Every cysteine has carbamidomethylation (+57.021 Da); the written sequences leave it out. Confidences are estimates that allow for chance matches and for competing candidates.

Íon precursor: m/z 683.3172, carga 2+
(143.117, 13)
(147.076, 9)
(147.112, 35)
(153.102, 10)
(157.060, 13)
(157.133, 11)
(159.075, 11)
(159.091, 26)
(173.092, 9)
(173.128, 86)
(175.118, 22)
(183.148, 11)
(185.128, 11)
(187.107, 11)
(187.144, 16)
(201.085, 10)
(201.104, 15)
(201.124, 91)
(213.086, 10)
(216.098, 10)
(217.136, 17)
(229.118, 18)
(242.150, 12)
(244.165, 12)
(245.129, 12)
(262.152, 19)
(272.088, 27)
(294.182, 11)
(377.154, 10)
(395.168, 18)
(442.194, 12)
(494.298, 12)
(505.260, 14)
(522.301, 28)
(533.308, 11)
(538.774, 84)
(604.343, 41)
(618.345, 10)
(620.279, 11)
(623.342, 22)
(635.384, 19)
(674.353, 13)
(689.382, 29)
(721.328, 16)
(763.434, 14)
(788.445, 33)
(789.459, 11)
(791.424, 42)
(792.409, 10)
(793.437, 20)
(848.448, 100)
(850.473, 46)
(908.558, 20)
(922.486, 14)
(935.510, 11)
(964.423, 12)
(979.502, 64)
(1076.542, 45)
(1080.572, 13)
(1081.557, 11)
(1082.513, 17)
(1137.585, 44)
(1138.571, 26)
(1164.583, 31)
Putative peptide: SSDPMGPAESLFK (very high)
Modified residues: none | Elemental formula: C59H92N14O21S | Theoretical neutral mass: 1364.6282 Da | Mass error: -6.1 ppm | Cleavages seen: 8 of 12 | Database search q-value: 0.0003
Peak annotations:
(143.117, 13) (n/a)
(147.076, 9) (a2)
(147.112, 35) (y1)
(153.102, 10) (n/a)
(157.060, 13) (b2-H2O)
(157.133, 11) (n/a)
(159.075, 11) (n/a)
(159.091, 26) (n/a)
(173.092, 9) (n/a)
(173.128, 86) (n/a)
(175.118, 22) (n/a)
(183.148, 11) (n/a)
(185.128, 11) (n/a)
(187.107, 11) (n/a)
(187.144, 16) (n/a)
(201.085, 10) (n/a)
(201.104, 15) (n/a)
(201.124, 91) (n/a)
(213.086, 10) (n/a)
(216.098, 10) (n/a)
(217.136, 17) (n/a)
(229.118, 18) (n/a)
(242.150, 12) (n/a)
(244.165, 12) (n/a)
(245.129, 12) (n/a)
(262.152, 19) (n/a)
(272.088, 27) (b3-H2O)
(294.182, 11) (y2)
(377.154, 10) (n/a)
(395.168, 18) (n/a)
(442.194, 12) (n/a)
(494.298, 12) (y4)
(505.260, 14) (n/a)
(522.301, 28) (n/a)
(533.308, 11) (n/a)
(538.774, 84) (y10^2)
(604.343, 41) (n/a)
(618.345, 10) (n/a)
(620.279, 11) (n/a)
(623.342, 22) (y5)
(635.384, 19) (n/a)
(674.353, 13) (n/a)
(689.382, 29) (n/a)
(721.328, 16) (n/a)
(763.434, 14) (n/a)
(788.445, 33) (n/a)
(789.459, 11) (n/a)
(791.424, 42) (y7)
(792.409, 10) (n/a)
(793.437, 20) (n/a)
(848.448, 100) (y8)
(850.473, 46) (n/a)
(908.558, 20) (n/a)
(922.486, 14) (n/a)
(935.510, 11) (n/a)
(964.423, 12) (n/a)
(979.502, 64) (y9)
(1076.542, 45) (y10)
(1080.572, 13) (n/a)
(1081.557, 11) (n/a)
(1082.513, 17) (n/a)
(1137.585, 44) (n/a)
(1138.571, 26) (n/a)
(1164.583, 31) (n/a)

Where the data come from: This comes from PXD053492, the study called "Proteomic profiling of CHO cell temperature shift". The sample was obtained from Cricetulus griseus. Sample conditions: strain: CHO-K1 (monoclonal antibody producing); material: cells; medium: SFM-II; treatment: temperature shift to 31 °C. Proteolysis was carried out with trypsin. For these measurements the instrument was Orbitrap Eclipse and fragmentation was done by HCD.